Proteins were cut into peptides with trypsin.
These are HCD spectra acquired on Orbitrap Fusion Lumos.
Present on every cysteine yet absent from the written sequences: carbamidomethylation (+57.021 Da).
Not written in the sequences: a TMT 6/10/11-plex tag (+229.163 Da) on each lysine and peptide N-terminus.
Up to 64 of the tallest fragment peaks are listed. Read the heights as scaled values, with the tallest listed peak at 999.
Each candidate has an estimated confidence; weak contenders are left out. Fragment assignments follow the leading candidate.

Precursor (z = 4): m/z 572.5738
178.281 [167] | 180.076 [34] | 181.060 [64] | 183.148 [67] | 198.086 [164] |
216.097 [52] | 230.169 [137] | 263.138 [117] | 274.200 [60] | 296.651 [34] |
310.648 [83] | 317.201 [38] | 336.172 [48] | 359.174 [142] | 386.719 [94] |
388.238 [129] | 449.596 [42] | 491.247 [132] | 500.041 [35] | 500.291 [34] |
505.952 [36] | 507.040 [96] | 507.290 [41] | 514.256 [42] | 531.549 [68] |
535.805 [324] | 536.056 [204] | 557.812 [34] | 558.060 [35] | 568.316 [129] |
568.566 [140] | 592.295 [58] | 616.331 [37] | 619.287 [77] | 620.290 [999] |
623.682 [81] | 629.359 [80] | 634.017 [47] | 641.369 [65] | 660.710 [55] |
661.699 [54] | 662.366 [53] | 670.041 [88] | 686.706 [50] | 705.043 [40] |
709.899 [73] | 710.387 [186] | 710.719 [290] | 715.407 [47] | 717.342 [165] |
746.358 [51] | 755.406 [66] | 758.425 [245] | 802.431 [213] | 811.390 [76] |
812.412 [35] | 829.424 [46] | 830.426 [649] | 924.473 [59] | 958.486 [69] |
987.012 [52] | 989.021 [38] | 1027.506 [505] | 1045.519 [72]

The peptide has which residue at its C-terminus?
Phenylalanine, written F.

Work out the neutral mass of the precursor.
Evaluating 4 × (m/z − 1.00728) gives 2286.266 Da.

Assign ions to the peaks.
263.138 = y2 +PF | 811.390 = y6 | 924.473 = y7 +I | 641.369 = y8^2 +K | 709.899 = y9^2 +H | 758.425 = y10^2 +P | 505.952 = y10^3 | 634.017 = y13^3 +PMR | 317.201 = b1 +S | 388.238 = b2 +A | 616.331 = b4 +PM | 386.719 = b5^2 +R | 623.682 = b12^3 | 755.406 = b5-NH3 | 568.316 = p-NH3^4 | 230.169 = intact tag | 568.566 = p-NH3^4+i

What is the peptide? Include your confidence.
{"SAPMRPHKIMFNRPF": 0.99}